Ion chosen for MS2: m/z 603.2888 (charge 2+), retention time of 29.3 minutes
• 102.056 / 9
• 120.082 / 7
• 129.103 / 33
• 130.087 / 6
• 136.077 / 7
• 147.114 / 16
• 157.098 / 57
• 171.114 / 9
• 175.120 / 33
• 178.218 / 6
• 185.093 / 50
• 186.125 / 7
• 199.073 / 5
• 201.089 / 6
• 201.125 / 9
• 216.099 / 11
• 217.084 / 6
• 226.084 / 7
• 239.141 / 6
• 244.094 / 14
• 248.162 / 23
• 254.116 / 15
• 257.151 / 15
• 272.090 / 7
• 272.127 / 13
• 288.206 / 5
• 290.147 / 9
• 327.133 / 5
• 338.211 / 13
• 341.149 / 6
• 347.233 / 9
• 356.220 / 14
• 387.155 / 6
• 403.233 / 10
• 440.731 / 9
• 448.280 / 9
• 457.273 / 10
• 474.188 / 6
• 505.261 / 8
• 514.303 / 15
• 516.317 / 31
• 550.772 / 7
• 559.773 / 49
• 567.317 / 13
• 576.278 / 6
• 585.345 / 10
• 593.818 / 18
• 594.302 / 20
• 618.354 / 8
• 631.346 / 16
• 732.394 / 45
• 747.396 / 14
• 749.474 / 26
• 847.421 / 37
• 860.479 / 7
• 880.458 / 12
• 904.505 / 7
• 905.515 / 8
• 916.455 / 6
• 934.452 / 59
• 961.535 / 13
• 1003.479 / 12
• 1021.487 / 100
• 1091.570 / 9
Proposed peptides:
1) SPSSDTDLLDR (0.99)
Modified residues: none | Backbone bonds with an ion: 10 of 10 | Specificity: one end was not made by the enzyme
Marked peaks: y1+ +R at 175.120 | y2+ +D at 290.147 | y3+ +L at 403.233 | y4+ +L at 516.317 | y5+ +D at 631.346 | y6+ +T at 732.394 | y7+ +D at 847.421 | y8+ +S at 934.452 | y9+ +S at 1021.487 | y10++ +P at 559.773 | b2+ +SP at 185.093 | b3+ +S at 272.127 | b5+ +SD at 474.188 | y9-H2O+ at 1003.479 | y10-H2O++ at 550.772 | b3-H2O+ at 254.116 | b4-H2O+ at 341.149 | a2+ at 157.098 | int. DT-H2O at 199.073 | int. DT at 217.084 | int. PSSD at 387.155

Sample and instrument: The sample: run type: standard; material: synthetic tryptic peptide pool. Acquisition: HCD on Orbitrap Fusion ETD. No biological sample was used; the peptides were synthesised.